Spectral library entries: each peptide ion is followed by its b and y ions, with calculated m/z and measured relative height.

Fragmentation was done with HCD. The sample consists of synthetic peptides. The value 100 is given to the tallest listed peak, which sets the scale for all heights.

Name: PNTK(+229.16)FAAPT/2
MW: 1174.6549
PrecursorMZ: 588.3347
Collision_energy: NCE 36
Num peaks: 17
120.066 1 y1
212.103 17 b2
217.118 100 y2
288.155 8 y3
313.151 8 b3
335.708 33 b4++
409.242 9 b5++
444.761 6 b6++
480.279 3 b7++
528.806 1 b8++
670.409 22 b4
817.477 25 b5
863.519 4 y6
888.514 47 b6
959.551 37 b7
964.567 4 y7
1078.609 2 y8

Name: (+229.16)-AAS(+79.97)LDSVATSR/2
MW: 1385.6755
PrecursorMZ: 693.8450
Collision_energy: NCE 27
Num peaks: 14
175.119 22 y1
262.151 9 y2
301.207 23 b1
363.199 10 y3
372.244 23 b2
434.236 19 y4
533.304 9 y5
539.243 5 b3
620.336 100 y6
735.363 12 y7
767.354 49 b5
848.447 45 y8
953.454 4 b7
1015.446 4 y9

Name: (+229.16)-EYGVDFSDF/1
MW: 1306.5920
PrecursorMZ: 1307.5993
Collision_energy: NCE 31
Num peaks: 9
359.213 33 b1
522.276 21 b2
579.298 36 b3
678.366 25 b4
793.393 100 b5
940.461 19 b6
949.394 2 y8
1027.493 11 b7
1142.520 39 b8

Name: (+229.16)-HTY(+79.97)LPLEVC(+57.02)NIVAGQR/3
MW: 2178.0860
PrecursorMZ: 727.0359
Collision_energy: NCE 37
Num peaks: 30
175.119 15 y1
234.642 2 b2++
303.178 3 y2
356.157 57 b3++
360.199 15 y3
367.229 15 b1
412.699 83 b4++
431.236 37 y4
459.235 2 y8++
461.225 27 b5++
468.277 11 b2
517.767 14 b6++
530.305 58 y5
582.289 20 b7++
631.823 4 b8++
643.389 19 y6
678.359 2 y12++
711.306 25 b3
757.432 32 y7
824.391 100 b4
825.402 31 b11++
917.462 45 y8
921.443 3 b5
1016.531 24 y9
1034.527 13 b6
1145.573 22 y10
1163.570 14 b7
1258.657 3 y11
1262.638 4 b8
1355.710 2 y12

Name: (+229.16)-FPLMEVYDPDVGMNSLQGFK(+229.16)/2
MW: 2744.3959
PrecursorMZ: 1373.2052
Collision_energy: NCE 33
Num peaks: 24
376.276 21 y1
377.239 66 b1
474.291 3 b2
523.344 10 y2
580.366 33 y3
587.375 20 b3
708.424 21 y4
718.416 18 b4
821.508 8 y5
847.459 47 b5
908.540 13 y6
946.527 32 b6
1022.583 7 y7
1109.590 18 b7
1153.624 7 y8
1185.090 4 y19++
1210.645 24 y9
1224.617 100 b8
1309.714 26 y10
1436.697 17 b10
1521.793 83 y12
1535.765 7 b11
1636.820 11 y13
1799.884 7 y14

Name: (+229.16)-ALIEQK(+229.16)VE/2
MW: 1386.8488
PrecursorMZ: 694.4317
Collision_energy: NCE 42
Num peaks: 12
301.207 100 b1
414.291 94 b2
527.375 42 b3
571.371 21 b6++
604.387 19 y3
620.905 5 b7++
656.418 38 b4
732.445 16 y4
784.477 19 b5
861.488 17 y5
974.572 10 y6
1087.656 8 y7

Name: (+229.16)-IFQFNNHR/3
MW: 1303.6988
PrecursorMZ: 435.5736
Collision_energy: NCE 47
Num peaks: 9
156.593 6 y2++
175.119 57 y1
312.178 12 y2
343.254 100 b1
426.221 7 y3
490.323 27 b2
540.264 6 y4
618.381 5 b3
687.332 2 y5

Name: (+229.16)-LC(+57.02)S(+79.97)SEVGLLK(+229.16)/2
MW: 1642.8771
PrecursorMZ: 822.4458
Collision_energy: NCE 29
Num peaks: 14
343.254 58 b1
376.276 100 y1
489.360 44 y2
503.285 28 b2
602.444 14 y3
659.465 67 y4
758.534 35 y5
886.358 15 b5
887.576 8 y6
974.608 43 y7
985.426 16 b6
1042.448 4 b7
1155.532 9 b8
1268.616 11 b9

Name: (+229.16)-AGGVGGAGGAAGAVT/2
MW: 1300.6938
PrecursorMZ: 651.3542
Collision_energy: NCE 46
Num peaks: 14
120.066 4 y1
219.134 7 y2
301.207 10 b1
358.229 6 b2
415.250 21 b3
514.319 29 b4
571.340 20 b5
628.362 100 b6
699.399 21 b7
756.420 17 b8
813.442 67 b9
884.479 17 b10
955.516 6 b11
1012.537 7 b12

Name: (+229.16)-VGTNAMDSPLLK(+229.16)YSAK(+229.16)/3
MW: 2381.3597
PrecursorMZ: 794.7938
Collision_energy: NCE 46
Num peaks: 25
329.239 79 b1
376.276 100 y1
386.260 65 b2
447.313 39 y2
487.308 40 b3
527.837 9 y5++
534.345 61 y3
584.379 2 y6++
601.351 100 b4
672.388 83 b5
689.447 9 y8++
697.408 62 y4
732.963 5 y9++
803.428 23 b6
843.487 3 b12++
918.455 88 b7
968.534 2 b14++
1005.487 33 b8
1054.666 11 y5
1102.540 6 b9
1167.750 6 y6
1215.624 12 b10
1280.834 2 y7
1328.708 4 b11
1377.887 2 y8

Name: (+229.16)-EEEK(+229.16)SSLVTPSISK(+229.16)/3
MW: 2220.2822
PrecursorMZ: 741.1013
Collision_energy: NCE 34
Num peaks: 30
359.213 7 b1
376.276 17 y1
380.742 18 y5++
431.266 5 y6++
463.308 40 y2
487.782 7 b4++
488.255 7 b2
531.298 8 b5++
574.814 42 b6++
576.392 15 y3
631.356 75 b7++
663.424 20 y4
680.890 87 b8++
731.414 89 b9++
760.477 100 y5
779.940 2 b10++
803.003 5 y11++
823.456 7 b11++
861.524 28 y6
867.524 3 y12++
879.998 2 b12++
923.514 2 b13++
932.046 2 y13++
960.593 9 y7
974.556 2 b4
1073.677 2 y8
1148.620 1 b6
1261.704 3 b7
1360.772 3 b8
1461.820 2 b9

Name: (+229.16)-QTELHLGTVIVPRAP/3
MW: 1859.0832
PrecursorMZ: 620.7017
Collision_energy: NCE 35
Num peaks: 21
116.071 5 y1
343.209 2 y3
358.229 4 b1
419.735 87 b5++
440.262 21 y4
459.276 3 b2
476.277 14 b6++
504.787 17 b7++
539.330 19 y5
555.311 12 b8++
580.351 3 y11++
588.319 46 b3
604.845 7 b9++
652.414 35 y6
661.388 4 b10++
701.403 100 b4
751.482 18 y7
838.462 12 b5
852.530 21 y8
909.552 70 y9
1022.636 26 y10

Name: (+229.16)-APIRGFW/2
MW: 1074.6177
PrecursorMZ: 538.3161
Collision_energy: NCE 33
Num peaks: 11
205.097 69 y1
301.207 100 b1
334.226 86 b4++
352.166 19 y2
362.737 21 b5++
388.216 4 y6++
398.260 3 b2
436.271 39 b6++
511.344 25 b3
775.425 96 y6
871.535 4 b6

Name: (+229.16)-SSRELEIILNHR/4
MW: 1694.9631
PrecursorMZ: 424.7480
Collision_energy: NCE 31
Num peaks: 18
156.593 2 y2++
175.119 12 y1
213.614 2 y3++
270.156 4 y4++
312.178 9 y2
326.698 1 y5++
345.193 3 b4++
401.735 9 b5++
426.221 35 y3
466.256 100 b6++
522.798 72 b7++
539.305 36 y4
579.340 33 b8++
635.882 4 b9++
652.389 6 y5
692.904 2 b10++
931.505 6 b6
1044.589 5 b7